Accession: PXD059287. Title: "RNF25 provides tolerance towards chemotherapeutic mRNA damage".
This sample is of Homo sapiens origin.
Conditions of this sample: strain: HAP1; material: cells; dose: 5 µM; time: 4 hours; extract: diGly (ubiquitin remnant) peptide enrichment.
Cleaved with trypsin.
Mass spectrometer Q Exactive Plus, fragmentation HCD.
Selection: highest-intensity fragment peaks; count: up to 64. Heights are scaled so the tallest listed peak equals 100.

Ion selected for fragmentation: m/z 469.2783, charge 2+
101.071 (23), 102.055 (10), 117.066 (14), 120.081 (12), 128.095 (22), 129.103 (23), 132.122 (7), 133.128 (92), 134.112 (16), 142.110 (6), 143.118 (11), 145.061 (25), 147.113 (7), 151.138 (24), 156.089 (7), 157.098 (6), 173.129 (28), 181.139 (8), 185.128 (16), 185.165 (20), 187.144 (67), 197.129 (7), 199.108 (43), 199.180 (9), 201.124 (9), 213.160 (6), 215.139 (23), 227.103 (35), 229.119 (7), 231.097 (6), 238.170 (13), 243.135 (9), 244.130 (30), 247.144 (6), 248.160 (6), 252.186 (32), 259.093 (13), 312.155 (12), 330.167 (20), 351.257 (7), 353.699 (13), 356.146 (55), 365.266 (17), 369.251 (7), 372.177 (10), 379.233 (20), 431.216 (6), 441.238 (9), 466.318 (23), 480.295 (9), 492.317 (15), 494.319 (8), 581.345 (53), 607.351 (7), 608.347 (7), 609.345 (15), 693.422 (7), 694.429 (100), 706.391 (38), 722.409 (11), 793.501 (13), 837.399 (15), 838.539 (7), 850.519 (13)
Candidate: SGVLDTLTK[Label:2H(4)], 99%
Modified residues: a SILAC label on K9; Molecular formula: C40H68[2H]4N10O15; Calculated monoisotopic mass: 936.5430 Da; Error: -1.0 ppm; Bonds covered: 8 of 8; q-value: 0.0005; Precursor neutral mass: 936.542 Da; Order not fixed by the main ion series: none
Marked peaks:
| m/z | ion |
|---|---|
| 117.066 | a2+ |
| 133.128 | y1-H2O+ |
| 134.112 | y1-NH3+ |
| 145.061 | b2+ |
| 151.138 | y1+ |
| 244.130 | b3+ |
| 252.186 | y2+ |
| 312.155 | internal LDT-H2O |
| 330.167 | internal LDT |
| 365.266 | y3+ |
| 431.216 | internal DTLT |
| 466.318 | y4+ |
| 581.345 | y5+ |
| 694.429 | y6+ |
| 793.501 | y7+ |
| 850.519 | y8+ |